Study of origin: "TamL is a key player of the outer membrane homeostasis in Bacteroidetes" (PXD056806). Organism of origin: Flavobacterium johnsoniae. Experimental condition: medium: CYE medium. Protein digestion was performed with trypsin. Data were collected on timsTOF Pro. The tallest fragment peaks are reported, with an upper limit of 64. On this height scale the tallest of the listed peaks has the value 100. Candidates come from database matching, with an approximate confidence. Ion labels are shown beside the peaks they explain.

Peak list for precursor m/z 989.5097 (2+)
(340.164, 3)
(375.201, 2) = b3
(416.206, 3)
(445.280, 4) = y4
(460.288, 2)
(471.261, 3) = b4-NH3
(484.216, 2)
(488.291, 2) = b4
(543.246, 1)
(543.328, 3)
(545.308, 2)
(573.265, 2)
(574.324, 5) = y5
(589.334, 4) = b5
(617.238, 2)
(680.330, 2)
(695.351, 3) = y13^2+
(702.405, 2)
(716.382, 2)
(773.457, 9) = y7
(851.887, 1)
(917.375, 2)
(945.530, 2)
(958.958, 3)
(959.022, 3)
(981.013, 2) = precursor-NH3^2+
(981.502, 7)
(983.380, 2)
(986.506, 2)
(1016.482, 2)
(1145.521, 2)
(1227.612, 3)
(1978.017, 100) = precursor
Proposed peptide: IFNLTGSDEEVAKEAINK
ID confidence: 0.90
Explained intensity: 71%
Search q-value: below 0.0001
Measured neutral mass: 1977.005 Da
Order not fixed by the main ion series: I1-N3, G6-V11, A12-K13, A15-K18